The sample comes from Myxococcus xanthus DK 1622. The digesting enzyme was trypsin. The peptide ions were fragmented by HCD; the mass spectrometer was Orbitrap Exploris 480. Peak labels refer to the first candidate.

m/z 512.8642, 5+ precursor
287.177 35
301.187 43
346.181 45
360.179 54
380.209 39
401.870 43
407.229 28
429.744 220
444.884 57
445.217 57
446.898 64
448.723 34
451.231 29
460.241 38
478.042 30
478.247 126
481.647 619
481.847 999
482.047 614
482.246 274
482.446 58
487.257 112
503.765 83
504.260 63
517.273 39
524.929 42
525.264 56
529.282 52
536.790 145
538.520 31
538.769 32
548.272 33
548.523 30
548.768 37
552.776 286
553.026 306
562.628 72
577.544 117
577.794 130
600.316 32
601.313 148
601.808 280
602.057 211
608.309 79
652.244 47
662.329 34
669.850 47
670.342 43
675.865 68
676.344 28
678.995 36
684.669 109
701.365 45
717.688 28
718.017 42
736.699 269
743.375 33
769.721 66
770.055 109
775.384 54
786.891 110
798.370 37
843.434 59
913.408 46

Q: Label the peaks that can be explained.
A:
y4++ 287.177
y6++ 380.209
y7++ 429.744
y8++ 487.257
y9++ 536.790
y10++ 601.313
y11+++ 446.898
y12++ 743.375
y13++ 786.891
y13+++ 524.929
y14++ 843.434
y14+++ 562.628
y15+++ 608.309
y17+++ 684.669
y18+++ 717.688
y19+++ 736.699
y20+++ 769.721
y21^5 481.647
y8-H2O++ 478.247
y21^5 13C 481.847
y21^5 13C2 482.047
y21^5 13C3 482.246
y13+++ 13C 525.264
y18+++ 13C 718.017
y20+++ 13C 770.055

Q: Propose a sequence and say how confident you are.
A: GVPVGVNDHLSFHEVDVGEELRR 0.99